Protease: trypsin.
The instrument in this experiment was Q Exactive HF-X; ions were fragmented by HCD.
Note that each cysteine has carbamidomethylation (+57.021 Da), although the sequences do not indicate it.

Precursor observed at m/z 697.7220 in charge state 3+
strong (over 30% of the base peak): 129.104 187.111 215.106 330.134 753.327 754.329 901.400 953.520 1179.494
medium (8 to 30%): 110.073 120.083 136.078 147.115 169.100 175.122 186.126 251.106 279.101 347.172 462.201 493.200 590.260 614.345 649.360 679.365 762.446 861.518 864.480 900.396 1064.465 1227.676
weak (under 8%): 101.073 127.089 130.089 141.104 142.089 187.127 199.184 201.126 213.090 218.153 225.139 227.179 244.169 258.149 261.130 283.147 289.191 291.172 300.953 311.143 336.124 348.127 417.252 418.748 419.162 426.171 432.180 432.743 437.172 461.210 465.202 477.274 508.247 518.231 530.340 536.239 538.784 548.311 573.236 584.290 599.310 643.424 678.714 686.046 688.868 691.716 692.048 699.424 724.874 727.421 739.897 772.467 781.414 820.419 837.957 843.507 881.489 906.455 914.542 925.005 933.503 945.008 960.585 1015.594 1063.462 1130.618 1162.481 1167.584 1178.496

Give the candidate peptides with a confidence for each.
{"GKGSGLINHPDTAAEIIQAAK": 0.99}

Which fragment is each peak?
y_1 +K: 147.12
y_2 +A: 218.15
y_3 +A: 289.19
y_4 +Q: 417.25
y_5 +I: 530.34
y_6 +I: 643.42
y_7 +E: 772.47
y_8 +A: 843.51
y_9 +A: 914.54
y_10 +T: 1015.59
y_11 +D: 1130.62
y_12 +P: 1227.68
y_12++: 614.35
y_14++ +NH: 739.90
y_17++ +GLI: 881.49
y_18++ +S: 925.01
y_19++ +G: 953.52
y_20+++ +K: 678.71
b_2 +GK: 186.13
b_8: 727.42
b_9 +H: 864.48
b_9++: 432.74
b_11++ +PD: 538.78
b_15++: 724.87
b_16++ +I: 781.41
b_17++ +I: 837.96
y_1-H2O: 129.10
y_1-NH3: 130.09
y_2-NH3: 201.13
y_19-NH3++: 945.01
b_2-NH3: 169.10
b_3-H2O: 225.14
a_8: 699.42
p-H2O+++: 691.72
p-NH3+++: 692.05
int(SGL): 258.15
Q immonium: 101.07
H immonium: 110.07
Probable second peptide in the scan: DVDYFYQDGDR, charge 2, m/z 696.80; its peaks: y_1 175.12, b_2 215.11, b_3 330.13, y_3 347.17, y_4 462.20, b_4 493.20, y_5 590.26, y_6 753.33, y_7 900.40, y_8 1063.46, y_9 1178.50